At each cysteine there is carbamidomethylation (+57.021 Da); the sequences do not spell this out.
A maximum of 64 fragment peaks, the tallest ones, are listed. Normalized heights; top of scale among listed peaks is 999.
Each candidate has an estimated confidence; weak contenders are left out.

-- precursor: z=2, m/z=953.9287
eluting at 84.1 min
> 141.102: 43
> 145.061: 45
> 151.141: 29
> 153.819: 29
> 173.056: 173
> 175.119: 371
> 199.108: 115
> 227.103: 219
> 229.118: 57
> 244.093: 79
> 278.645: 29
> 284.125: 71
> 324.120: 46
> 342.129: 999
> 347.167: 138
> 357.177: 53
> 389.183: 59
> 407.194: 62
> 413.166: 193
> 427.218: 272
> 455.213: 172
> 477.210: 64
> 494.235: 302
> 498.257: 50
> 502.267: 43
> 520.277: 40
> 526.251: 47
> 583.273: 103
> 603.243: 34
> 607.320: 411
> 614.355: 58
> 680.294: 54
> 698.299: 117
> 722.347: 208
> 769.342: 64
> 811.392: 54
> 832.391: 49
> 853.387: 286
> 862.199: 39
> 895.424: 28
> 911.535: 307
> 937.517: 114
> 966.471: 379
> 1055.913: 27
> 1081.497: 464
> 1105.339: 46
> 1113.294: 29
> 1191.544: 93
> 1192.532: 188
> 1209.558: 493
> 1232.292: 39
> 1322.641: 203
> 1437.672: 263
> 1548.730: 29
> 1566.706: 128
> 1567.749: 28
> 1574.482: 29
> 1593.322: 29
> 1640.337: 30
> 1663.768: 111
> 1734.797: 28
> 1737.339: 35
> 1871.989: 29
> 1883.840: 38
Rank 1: [Carbamyl]-EAPEDIQDLMDIFGDR (prob. 0.99)
PTMs: carbamylation on the N-terminus
Molecular formula: C80H123N21O31S
Share of listed intensity explained: 78%
Bond coverage: 14 of 15
From protein: GTPase IMAP family member 4 (GIMAP4, Q9NUV9)
Organism: Homo sapiens
Observed mass: 1905.843 Da
Assigned peaks: 145.06 -> a1, 173.06 -> b1, 175.12 -> y1, 199.11 -> internal PE-CO, 227.10 -> internal PE, 229.12 -> internal DI, 244.09 -> b2, 324.12 -> internal PED-H2O, 342.13 -> internal PED, 347.17 -> y3, 357.18 -> internal DIQ, 413.17 -> internal APED, 455.21 -> internal PEDI, 477.21 -> y4-NH3, 494.24 -> y4, 583.27 -> internal PEDIQ, 607.32 -> y5, 680.29 -> b6-H2O, 698.30 -> b6, 722.35 -> y6, 832.39 -> y14++, 853.39 -> y7, 966.47 -> y8, 1081.50 -> y9, 1191.54 -> y10-H2O, 1192.53 -> y10-NH3, 1209.56 -> y10, 1322.64 -> y11, 1437.67 -> y12, 1566.71 -> y13, 1663.77 -> y14, 1734.80 -> y15

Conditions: The sample under study is from Homo sapiens. Experimental condition: clinical group: histologically normal; time: adult; material: monocytes; extract: basic reversed-phase peptide fractionation; method: basic reversed-phase fractionation, LTQ Orbitrap Elite; fraction: 07. Protein cleavage by trypsin. The technique used to fragment the peptides was HCD.